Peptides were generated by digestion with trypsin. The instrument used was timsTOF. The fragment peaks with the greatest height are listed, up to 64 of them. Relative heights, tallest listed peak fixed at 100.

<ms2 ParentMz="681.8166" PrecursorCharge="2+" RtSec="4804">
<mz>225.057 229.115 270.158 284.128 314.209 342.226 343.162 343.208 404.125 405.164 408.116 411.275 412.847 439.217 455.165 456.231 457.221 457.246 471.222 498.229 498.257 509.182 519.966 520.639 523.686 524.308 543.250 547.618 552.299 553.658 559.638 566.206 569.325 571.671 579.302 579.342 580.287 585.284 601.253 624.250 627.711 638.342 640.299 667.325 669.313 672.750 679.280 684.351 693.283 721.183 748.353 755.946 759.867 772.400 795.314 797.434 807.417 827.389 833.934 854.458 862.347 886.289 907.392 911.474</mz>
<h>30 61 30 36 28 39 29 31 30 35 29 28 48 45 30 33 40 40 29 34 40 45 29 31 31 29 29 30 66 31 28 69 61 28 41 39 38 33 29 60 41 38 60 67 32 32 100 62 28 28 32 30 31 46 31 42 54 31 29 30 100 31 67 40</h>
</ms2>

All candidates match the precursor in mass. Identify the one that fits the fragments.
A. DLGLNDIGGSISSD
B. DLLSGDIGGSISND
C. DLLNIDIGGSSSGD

Which one? C, DLLNIDIGGSSSGD. Looking at matched b and y ions, we get 1 for A, 1 for B and 10 for C.

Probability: 0.99
What each peak is: 679.280 y8, 566.206 y7, 667.325 b6-NH3, 907.392 y10, 552.299 b5-NH3, 684.351 b6, 229.115 b2, 569.325 b5, 439.217 b4-NH3, 509.182 y6, 797.434 b7, 911.474 b9, 854.458 b8, 314.209 a3